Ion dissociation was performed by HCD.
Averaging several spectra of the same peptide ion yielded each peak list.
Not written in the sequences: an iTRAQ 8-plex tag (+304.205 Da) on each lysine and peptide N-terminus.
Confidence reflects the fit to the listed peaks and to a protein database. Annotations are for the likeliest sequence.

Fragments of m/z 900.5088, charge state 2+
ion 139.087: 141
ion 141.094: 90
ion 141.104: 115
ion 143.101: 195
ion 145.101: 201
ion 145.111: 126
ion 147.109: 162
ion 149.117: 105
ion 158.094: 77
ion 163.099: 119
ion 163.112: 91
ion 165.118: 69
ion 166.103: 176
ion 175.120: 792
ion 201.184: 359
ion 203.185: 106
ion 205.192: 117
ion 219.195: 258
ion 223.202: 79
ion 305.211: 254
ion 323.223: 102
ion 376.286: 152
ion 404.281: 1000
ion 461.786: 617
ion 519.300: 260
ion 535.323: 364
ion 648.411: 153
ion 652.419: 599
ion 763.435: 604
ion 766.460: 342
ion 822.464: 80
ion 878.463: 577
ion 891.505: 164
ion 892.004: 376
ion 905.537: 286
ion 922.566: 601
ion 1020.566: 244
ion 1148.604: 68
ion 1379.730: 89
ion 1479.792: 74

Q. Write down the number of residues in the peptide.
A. 13 amino acid residues.

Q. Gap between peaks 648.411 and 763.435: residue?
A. It works out to 115.024, which fits aspartate (D) (residue mass 115.027).

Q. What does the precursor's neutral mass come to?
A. The m/z less the proton mass (1.00728), all multiplied by 2, is 1799.003 Da.

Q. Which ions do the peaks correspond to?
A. y1-NH3 158.094 | y1 175.120 | tag ion 305.211 | a1 376.286 | b1 404.281 | y8++ 461.786 | y9++ 519.300 | b2 535.323 | b3 648.411 | y6 652.419 | b4 763.435 | b5 878.463 | precursor-H2O++ 891.505 | precursor-NH3++ 892.004 | y8-NH3 905.537 | y8 922.566 | y9-NH3 1020.566 | b7 1148.604 | y12-NH3 1379.730

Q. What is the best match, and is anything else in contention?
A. VMIDN(+0.98)NRPPAVLR (0.99)

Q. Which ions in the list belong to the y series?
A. y1, y6, y8 and y9.

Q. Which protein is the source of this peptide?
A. Fructose-bisphosphate aldolase class 1 (fbaB, P0A991), residues 39 to 51.